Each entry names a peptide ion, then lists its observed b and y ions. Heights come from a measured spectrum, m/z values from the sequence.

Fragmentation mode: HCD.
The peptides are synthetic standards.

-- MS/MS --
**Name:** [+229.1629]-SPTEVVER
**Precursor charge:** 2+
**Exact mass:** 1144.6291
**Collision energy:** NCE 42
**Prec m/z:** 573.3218
质荷比	相对强度 %	归属
175.119	100	y1
304.162	8	y2
317.202	38	b1
403.230	9	y3
502.298	21	y4
515.303	8	b3
631.341	5	y5
644.345	91	b4
732.389	6	y6
743.414	61	b5
829.441	51	y7
842.482	13	b6
971.525	20	b7

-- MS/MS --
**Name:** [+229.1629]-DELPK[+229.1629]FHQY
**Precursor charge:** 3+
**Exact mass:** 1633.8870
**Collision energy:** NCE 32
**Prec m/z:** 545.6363
质荷比	相对强度 %	归属
182.081	4	y1
310.140	7	y2
345.197	4	b1
447.199	5	y3
474.240	12	b2
521.321	56	b5^2
524.792	2	y6^2
587.324	20	b3
594.267	2	y4
594.855	100	b6^2
663.385	74	b7^2
1048.578	2	y6

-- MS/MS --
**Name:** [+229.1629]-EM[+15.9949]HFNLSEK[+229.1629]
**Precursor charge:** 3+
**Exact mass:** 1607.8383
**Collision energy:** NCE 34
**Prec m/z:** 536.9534
质荷比	相对强度 %	归属
322.157	40	b3^2
359.213	9	b1
376.276	30	y1
395.691	18	b4^2
452.713	87	b5^2
483.777	1	y6^2
505.318	40	y2
506.248	12	b2
509.255	15	b6^2
552.306	2	y7^2
552.771	3	b7^2
592.350	100	y3
617.292	1	b8^2
643.307	38	b3
705.434	33	y4
790.376	3	b4
819.477	34	y5
904.418	2	b5
966.546	4	y6

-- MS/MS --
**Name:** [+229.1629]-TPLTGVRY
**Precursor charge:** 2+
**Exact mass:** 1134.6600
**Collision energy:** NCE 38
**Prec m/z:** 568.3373
质荷比	相对强度 %	归属
182.081	10	y1
331.218	98	b1
338.182	5	y2
403.232	3	y7^2
437.251	2	y3
477.800	47	b7^2
494.272	8	y4
541.355	23	b3
595.320	12	y5
642.402	41	b4
699.424	49	b5
708.404	6	y6
798.492	17	b6
805.457	100	y7

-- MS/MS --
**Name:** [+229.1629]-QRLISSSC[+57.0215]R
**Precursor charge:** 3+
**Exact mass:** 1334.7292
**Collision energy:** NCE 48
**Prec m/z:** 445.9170
质荷比	相对强度 %	归属
175.119	100	y1
255.110	4	y4^2
257.669	36	b2^2
314.211	10	b3^2
335.150	9	y2
358.229	61	b1
370.753	8	b4^2
414.269	6	b5^2
422.182	19	y3
457.785	8	b6^2
509.214	26	y4
596.246	70	y5
709.330	22	y6
822.414	10	y7

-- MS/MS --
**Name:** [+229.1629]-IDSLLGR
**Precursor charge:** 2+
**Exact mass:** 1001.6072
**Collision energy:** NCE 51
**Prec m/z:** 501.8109
质荷比	相对强度 %	归属
175.119	61	y1
232.140	15	y2
343.254	17	b1
345.224	9	y3
458.281	100	b2
545.313	76	b3
658.397	7	b4
660.367	5	y6

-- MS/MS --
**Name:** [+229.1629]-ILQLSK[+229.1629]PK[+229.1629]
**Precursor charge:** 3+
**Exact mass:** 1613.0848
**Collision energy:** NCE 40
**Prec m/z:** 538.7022
质荷比	相对强度 %	归属
343.254	46	b1
376.276	11	y1
415.797	6	y3^2
456.338	27	b2
459.313	14	y4^2
473.328	100	y2
515.855	12	y5^2
571.389	27	b6^2
579.884	22	y6^2
584.397	33	b3
636.426	47	y7^2
697.481	15	b4
784.513	11	b5
830.586	5	y3
917.618	14	y4
1030.703	9	y5
1158.761	3	y6
1271.845	3	y7

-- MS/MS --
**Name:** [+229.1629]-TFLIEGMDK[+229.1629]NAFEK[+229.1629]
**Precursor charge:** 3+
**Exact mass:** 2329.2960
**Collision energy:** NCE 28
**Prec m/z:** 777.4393
质荷比	相对强度 %	归属
331.218	16	b1
376.276	19	y1
478.286	12	b2
505.318	7	y2
591.370	14	b3
597.866	100	y6^2
652.387	8	y3
655.379	6	y7^2
704.454	11	b4
720.900	4	y8^2
723.424	9	y4
747.426	12	b9^2
749.410	34	y9^2
804.447	13	b10^2
813.932	17	y10^2
833.497	13	b5
837.467	6	y5
839.966	10	b11^2
870.474	14	y11^2
913.500	5	b12^2
927.016	8	y12^2
978.021	8	b13^2
1000.550	10	y13^2
1021.559	1	b7
1136.586	15	b8

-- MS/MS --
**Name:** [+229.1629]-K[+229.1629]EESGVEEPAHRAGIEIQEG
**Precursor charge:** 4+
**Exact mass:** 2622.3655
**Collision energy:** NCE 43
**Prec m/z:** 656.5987
质荷比	相对强度 %	归属
205.082	4	y2
294.218	9	b1^2
333.140	3	y3
358.739	18	b2^2
423.260	32	b3^2
446.225	2	y4
466.776	15	b4^2
495.287	78	b5^2
544.821	56	b6^2
551.295	4	b11^3
587.428	6	b1
603.328	14	b12^3
609.343	100	b7^2
627.007	4	b13^3
646.014	50	b14^3
673.864	83	b8^2
683.709	40	b15^3
716.471	4	b2
722.390	16	b9^2
726.723	74	b16^3
757.909	14	b10^2
764.418	4	b17^3
826.438	9	b11^2
845.513	4	b3
889.937	3	y17^2
904.489	3	b12^2
968.518	3	b14^2
989.567	9	b5
1025.060	4	b15^2
1088.635	5	b6
1089.581	13	b16^2
1217.678	5	b7
1346.720	6	b8

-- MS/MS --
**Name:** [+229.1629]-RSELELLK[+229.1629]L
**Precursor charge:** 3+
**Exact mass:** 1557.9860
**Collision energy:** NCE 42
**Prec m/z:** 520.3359
质荷比	相对强度 %	归属
132.102	9	y1
193.639	9	b1^2
237.155	3	b2^2
301.677	49	b3^2
358.219	11	b4^2
422.740	100	b5^2
479.282	35	b6^2
489.360	82	y2
535.824	15	b7^2
602.346	9	b3
602.444	46	y3
715.528	18	y4
844.473	40	b5
957.557	14	b6
1070.641	9	b7